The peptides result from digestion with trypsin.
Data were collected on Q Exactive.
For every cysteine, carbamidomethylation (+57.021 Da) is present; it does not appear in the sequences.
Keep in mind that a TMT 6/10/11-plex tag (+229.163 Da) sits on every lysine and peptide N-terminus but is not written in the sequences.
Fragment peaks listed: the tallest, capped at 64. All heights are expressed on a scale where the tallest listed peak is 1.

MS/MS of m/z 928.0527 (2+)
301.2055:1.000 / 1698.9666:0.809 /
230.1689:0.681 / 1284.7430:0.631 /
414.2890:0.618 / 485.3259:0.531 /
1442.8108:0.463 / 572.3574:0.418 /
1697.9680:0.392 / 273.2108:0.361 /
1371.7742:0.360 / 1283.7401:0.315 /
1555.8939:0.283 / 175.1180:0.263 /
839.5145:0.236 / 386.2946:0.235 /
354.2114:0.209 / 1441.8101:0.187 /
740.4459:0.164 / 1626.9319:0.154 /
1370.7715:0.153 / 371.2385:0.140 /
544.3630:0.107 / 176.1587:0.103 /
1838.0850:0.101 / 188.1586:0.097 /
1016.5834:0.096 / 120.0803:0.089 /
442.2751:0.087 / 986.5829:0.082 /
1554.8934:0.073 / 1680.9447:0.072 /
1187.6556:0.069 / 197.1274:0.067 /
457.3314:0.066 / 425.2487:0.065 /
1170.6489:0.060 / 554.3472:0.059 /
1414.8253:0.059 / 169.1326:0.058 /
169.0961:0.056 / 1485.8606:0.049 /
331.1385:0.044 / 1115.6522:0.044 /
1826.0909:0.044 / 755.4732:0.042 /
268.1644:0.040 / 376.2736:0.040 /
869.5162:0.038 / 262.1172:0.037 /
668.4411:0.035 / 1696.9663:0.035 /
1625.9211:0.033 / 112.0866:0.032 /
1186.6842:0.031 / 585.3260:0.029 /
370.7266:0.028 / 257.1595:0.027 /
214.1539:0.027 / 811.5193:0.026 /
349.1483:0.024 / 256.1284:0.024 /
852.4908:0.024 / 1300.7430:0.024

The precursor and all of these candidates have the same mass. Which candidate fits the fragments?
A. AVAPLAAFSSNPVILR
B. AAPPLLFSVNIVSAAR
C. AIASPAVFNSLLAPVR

(C)

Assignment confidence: 0.99
Peak assignments: 112.0866 [immonium R-NH3]; 120.0803 [immonium F]; 169.0961 [PA internal]; 169.1326 [PV-CO internal]; 175.1180 [y1]; 197.1274 [PV internal]; 230.1689 [intact tag]; 256.1284 [ASP internal]; 257.1595 [y2-NH3]; 262.1172 [FN internal]; 268.1644 [PAV internal]; 273.2108 [a1]; 301.2055 [b1]; 331.1385 [FNS-H2O internal]; 349.1483 [FNS internal]; 354.2114 [y3-NH3]; 371.2385 [y3]; 386.2946 [a2]; 414.2890 [b2]; 425.2487 [y4-NH3]; 442.2751 [y4]; 457.3314 [a3]; 485.3259 [b3]; 544.3630 [a4]; 554.3472 [b4-H2O]; 572.3574 [b4]; 668.4411 [y6]; 740.4459 [b6]; 755.4732 [y7]; 811.5193 [a7]; 839.5145 [b7]; 852.4908 [y8-NH3]; 869.5162 [y8]; 986.5829 [b8]; 1016.5834 [y9]; 1115.6522 [y10]; 1186.6842 [y11]; 1187.6556 [b10]; 1283.7401 [y12]; 1300.7430 [b11]; 1370.7715 [y13]; 1441.8101 [y14]; 1554.8934 [y15]